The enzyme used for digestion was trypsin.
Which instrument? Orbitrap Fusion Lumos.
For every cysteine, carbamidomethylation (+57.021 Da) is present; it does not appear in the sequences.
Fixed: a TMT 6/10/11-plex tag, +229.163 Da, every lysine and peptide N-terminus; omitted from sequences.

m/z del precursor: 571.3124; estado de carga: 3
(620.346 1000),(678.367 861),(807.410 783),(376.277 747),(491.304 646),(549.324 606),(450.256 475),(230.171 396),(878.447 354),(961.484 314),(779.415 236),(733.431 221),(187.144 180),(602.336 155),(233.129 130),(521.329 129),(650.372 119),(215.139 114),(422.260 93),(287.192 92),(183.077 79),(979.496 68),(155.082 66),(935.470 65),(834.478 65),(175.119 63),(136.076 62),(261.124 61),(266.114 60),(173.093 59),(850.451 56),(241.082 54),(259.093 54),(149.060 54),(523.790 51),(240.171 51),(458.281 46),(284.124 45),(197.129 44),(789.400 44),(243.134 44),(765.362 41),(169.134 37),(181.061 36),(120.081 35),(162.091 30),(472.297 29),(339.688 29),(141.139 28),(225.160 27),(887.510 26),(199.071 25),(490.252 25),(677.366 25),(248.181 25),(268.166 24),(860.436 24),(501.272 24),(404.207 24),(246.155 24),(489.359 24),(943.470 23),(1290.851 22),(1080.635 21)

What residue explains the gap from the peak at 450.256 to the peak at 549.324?
Measured gap 99.068 versus residue mass 99.068: a match to valine (V).

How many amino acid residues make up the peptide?
Length: 11 residues.

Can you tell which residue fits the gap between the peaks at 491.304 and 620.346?
The residue matching the gap of 129.042 is glutamate (E), residue mass 129.043.

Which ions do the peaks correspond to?
y_1+ at 376.277 | y_2+ at 491.304 | y_2++ at 246.155 | y_3+ at 620.346 | y_4+ at 733.431 | y_5+ at 834.478 | b_1+ at 287.192 | b_2+ at 450.256 | b_3+ at 549.324 | b_4+ at 678.367 | b_5+ at 807.410 | b_6+ at 878.447 | b_7+ at 979.496 | y_3-H2O+ at 602.336 | y_6-H2O+ at 887.510 | b_5-H2O+ at 789.400 | b_6-H2O+ at 860.436 | b_7-H2O+ at 961.484 | a_2+ at 422.260 | a_3+ at 521.329 | a_4+ at 650.372 | a_5+ at 779.415 | a_6+ at 850.451 | int AT-H2O at 155.082 | int AT at 173.093 | int TL-CO at 187.144 | int TL-H2O at 197.129 | int TL at 215.139 | int EE-H2O at 241.082 | int LE at 243.134 | int EE at 259.093 | Y immonium at 136.076 | cleaved tag at 230.171

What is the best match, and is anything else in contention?
#1 GYVEEATLEDK - 99%